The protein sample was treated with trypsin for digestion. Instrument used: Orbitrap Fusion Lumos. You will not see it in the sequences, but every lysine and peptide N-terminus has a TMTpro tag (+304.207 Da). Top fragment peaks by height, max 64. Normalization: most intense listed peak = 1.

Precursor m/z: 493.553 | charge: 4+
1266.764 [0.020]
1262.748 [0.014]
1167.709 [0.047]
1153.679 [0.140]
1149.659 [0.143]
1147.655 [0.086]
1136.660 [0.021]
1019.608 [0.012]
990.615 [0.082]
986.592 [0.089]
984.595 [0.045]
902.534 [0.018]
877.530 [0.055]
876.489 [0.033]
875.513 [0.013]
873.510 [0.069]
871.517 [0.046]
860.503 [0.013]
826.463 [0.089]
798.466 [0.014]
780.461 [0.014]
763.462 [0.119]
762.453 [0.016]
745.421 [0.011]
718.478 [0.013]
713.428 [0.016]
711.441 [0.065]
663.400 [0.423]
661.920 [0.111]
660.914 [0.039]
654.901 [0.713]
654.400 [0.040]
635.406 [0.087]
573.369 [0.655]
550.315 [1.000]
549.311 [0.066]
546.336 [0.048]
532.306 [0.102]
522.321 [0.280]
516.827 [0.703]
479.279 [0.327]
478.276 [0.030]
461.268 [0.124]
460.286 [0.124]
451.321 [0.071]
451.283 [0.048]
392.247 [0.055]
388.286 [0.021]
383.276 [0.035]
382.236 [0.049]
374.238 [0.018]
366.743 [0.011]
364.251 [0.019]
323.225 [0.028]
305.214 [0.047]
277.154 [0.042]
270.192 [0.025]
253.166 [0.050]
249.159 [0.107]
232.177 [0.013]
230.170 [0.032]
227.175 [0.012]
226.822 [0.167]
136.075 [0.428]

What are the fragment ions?
451.321 [y(1)], 763.462 [y(4)], 382.236 [y(4)^2+], 460.286 [y(5)^2+], 516.827 [y(6)^2+], 573.369 [y(7)^2+], 654.901 [y(8)^2+], 711.441 [y(9)^2+], 392.247 [b(1)], 479.279 [b(2)], 550.315 [b(3)], 663.400 [b(4)], 826.463 [b(5)], 902.534 [y(5)-NH3], 461.268 [b(2)-H2O], 532.306 [b(3)-H2O], 364.251 [a(1)], 451.283 [a(2)], 522.321 [a(3)], 635.406 [a(4)], 798.466 [a(5)], 227.175 [int(LL)], 249.159 [int(IY-CO)], 270.192 [int(LR)], 277.154 [int(IY)], 383.276 [int(LLR)], 546.336 [int(YLLR)], 136.075 [Imm-Y], 305.214 [cleaved tag]

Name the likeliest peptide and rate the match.
SSAIYLLRPTNK (confident, 99%)

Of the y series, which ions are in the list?
y1, y4, y5, y6, y7, y8 and y9.

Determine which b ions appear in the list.
b1, b2, b3, b4 and b5.